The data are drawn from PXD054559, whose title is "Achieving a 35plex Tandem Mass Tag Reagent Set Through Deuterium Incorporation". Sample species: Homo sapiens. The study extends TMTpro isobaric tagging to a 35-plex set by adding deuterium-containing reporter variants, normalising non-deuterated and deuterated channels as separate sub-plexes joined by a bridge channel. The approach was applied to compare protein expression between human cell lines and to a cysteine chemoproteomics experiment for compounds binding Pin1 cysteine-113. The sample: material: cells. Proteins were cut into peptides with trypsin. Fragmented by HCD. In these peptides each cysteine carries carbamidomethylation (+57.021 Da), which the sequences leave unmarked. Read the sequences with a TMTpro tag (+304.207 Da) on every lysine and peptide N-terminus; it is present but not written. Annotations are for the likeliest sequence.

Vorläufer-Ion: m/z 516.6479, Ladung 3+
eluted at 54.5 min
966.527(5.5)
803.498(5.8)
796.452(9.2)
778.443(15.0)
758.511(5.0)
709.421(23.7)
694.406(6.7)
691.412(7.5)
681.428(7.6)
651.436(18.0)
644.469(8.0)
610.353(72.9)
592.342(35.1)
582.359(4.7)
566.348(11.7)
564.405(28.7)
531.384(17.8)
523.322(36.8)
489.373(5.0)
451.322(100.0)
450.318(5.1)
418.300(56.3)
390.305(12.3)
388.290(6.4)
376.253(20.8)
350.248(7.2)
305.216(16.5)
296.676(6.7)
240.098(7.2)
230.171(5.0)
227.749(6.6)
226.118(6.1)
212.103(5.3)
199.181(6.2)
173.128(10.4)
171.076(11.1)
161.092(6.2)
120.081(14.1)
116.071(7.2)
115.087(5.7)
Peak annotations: y1 +K 451.322, y2 +L 564.405, y3 +S 651.436, b1 +A 376.253, b2 +F 523.322, b3 +S 610.353, b4 +V 709.421, b5 +S 796.452, b3-H2O 592.342, b4-H2O 691.412, b5-H2O 778.443, b7-H2O 966.527, a3 582.359, a4 681.428, imm(F) 120.081, intact tag 305.216
Best match: AFSVSTSLK
Confidence in the match: 99%
Could also be: nothing close
Mods: only the fixed ones; Elemental formula: C58[13C]14H120N12[15N]4O20; Calculated monoisotopic mass: 1546.9216 Da; From protein: Zinc finger protein 791 (ZNF791, Q3KP31); Species: Homo sapiens; Neutral mass: 1546.922 Da; Stretches of unproven order: none